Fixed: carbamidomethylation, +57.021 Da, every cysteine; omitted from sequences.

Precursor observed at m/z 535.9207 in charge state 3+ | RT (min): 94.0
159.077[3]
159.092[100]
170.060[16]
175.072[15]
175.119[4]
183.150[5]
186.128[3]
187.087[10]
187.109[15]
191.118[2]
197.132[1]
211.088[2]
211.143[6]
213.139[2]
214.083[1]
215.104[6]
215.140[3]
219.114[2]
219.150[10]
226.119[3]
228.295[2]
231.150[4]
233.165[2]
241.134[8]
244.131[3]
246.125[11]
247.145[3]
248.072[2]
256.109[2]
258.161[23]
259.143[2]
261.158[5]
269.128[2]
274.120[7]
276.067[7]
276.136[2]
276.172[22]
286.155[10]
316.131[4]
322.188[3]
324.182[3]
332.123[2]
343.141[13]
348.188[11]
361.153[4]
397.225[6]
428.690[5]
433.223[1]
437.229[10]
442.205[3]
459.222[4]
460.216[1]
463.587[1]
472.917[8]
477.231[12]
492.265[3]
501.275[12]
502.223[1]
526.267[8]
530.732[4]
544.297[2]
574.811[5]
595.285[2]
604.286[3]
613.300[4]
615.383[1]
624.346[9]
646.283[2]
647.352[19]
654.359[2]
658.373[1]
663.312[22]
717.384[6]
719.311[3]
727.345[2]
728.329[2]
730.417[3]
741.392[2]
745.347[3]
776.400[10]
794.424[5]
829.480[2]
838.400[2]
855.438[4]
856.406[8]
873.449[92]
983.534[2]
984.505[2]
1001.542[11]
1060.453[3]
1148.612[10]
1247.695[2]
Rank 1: DVAFIGFHDWNER
Estimated confidence: 99%
Modified residues: none
Error: +1.9 ppm
Matched intensity: 22%
Bond coverage: 7 of 12
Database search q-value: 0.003
Measured neutral mass: 1604.740 Da
Peaks accounted for:
| m/z | ion |
|---|---|
| 175.119 | y1+ |
| 604.286 | y4+ |
| 719.311 | y5+ |
| 428.690 | y6++ |
| 502.223 | y7++ |
| 1060.453 | y8+ |
| 530.732 | y8++ |
| 215.104 | b2+ |
| 286.155 | y2-H2O+ |
| 187.109 | a2+ |
| 159.092 | immonium W |
Probably mixed in: SSWVFKPLWESNK [z=3] - b2+ 175.072, y2+ 261.158, y3+ 348.188, b3+ 361.153, b4+ 460.216, y4+ 477.231, y5+ 663.312, y6+ 776.400, y7+ 873.449, y8+ 1001.542, y9+ 1148.612

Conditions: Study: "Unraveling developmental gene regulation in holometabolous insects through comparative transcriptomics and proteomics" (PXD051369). Sample source (organism): Bombyx mori. Experimental condition: material: whole animal; time: pupa, day 3 post-pupation; stage: pupa. The enzyme used for digestion was trypsin. Fragmentation by HCD; spectra measured on Orbitrap Exploris 480.